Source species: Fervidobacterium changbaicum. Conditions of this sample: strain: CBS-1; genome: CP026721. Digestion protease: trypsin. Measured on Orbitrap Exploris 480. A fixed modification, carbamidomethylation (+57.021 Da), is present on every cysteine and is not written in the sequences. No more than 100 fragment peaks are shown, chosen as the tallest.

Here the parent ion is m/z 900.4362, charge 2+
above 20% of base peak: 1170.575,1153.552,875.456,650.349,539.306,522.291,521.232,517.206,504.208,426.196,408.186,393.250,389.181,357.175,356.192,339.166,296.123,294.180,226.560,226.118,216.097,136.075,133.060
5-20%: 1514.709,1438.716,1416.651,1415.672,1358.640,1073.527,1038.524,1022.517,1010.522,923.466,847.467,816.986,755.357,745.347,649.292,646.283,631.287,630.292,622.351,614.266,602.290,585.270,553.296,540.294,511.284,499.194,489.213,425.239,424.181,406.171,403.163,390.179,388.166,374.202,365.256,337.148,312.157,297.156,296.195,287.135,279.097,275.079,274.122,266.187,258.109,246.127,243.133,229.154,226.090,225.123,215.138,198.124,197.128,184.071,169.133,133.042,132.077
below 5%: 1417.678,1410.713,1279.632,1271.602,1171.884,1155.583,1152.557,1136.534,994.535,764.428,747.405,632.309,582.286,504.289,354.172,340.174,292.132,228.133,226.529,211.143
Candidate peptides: {"ELNCIPPVVEQPQYN": "99%"}
Chemical formula: C79H122N20O26S | Calculated mass: 1798.8560 Da | Precursor error: +1.0 ppm | Intensity explained: 52% | Bond coverage: 11 of 14 | Source protein: Aldo/keto reductase (CBS1_02535, A0ABX5QQV1) | Position in protein: 166-180 | Taxon: Fervidobacterium changbaicum
Peak assignments: 650.349 PPVVEQ internal, 1170.575 y10, 521.232 y4, 393.250 PPVV internal, 517.206 b4, 389.181 PQY internal, 294.180 PPV internal, 136.075 imm Y, 339.166 b3-H2O, 357.175 b3, 522.291 PPVVE internal, 296.123 y2, 1153.552 y10-NH3, 133.060 y1, 504.208 y4-NH3, 243.133 b2, 499.194 b4-H2O, 425.239 PVVE internal, 388.166 LNC internal, 133.042 imm C(cam), 630.292 b5, 602.290 a5, 923.466 b8, 489.213 a4, 215.138 a2, 649.292 y5, 279.097 y2-NH3, 225.123 b2-H2O, 296.195 PVV internal, 406.171 y3-H2O, 553.296 PVVEQ internal, 1073.527 y9, 424.181 y3, 1152.557 y10-H2O, 1279.632 b11